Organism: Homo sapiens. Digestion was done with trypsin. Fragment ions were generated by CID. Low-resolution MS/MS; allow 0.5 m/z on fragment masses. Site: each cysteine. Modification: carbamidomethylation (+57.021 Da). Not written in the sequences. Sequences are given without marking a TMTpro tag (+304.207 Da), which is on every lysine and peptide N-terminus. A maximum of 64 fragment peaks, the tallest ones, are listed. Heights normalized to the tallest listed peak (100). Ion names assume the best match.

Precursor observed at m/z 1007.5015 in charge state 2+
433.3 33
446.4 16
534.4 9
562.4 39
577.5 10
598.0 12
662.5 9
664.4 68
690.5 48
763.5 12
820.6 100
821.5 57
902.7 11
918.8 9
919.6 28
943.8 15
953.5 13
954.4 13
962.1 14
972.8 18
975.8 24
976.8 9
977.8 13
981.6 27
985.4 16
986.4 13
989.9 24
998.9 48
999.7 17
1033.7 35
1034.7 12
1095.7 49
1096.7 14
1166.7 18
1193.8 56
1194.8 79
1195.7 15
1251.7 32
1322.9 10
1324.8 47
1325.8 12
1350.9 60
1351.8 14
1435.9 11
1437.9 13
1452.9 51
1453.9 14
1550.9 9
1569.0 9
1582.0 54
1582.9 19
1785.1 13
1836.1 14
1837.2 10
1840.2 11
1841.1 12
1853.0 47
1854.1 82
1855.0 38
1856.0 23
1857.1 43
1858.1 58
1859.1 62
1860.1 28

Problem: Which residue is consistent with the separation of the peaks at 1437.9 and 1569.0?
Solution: The gap is 131.1, which matches methionine (M), residue mass 131.0.

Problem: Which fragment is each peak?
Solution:
m/z 820.6: y_8
m/z 1194.8: b_7
m/z 664.4: y_6
m/z 1350.9: b_9
m/z 1193.8: y_11
m/z 1582.0: y_14
m/z 1452.9: y_13
m/z 1095.7: b_6
m/z 690.5: b_3
m/z 998.9: precursor-H2O 2+
m/z 1324.8: y_12
m/z 562.4: b_2
m/z 1033.7: y_10
m/z 433.3: b_1
m/z 1251.7: b_8
m/z 919.6: y_9
m/z 981.6: b_5
m/z 1582.9: y_14 isotope
m/z 1166.7: a_7
m/z 446.4: y_4
m/z 1195.7: b_7 isotope
m/z 1453.9: y_13 isotope
m/z 1096.7: b_6 isotope
m/z 1351.8: b_9 isotope
m/z 1437.9: b_10
m/z 953.5: a_5
m/z 1034.7: y_10 isotope
m/z 763.5: y_7
m/z 1325.8: y_12 isotope
m/z 902.7: y_9-NH3
m/z 1435.9: y_13-NH3
m/z 577.5: y_5
m/z 1550.9: b_11-H2O
m/z 1569.0: b_11
m/z 534.4: a_2
m/z 662.5: a_3

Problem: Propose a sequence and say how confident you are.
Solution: QEQMCNVGVSMGLTR (confidence 99%)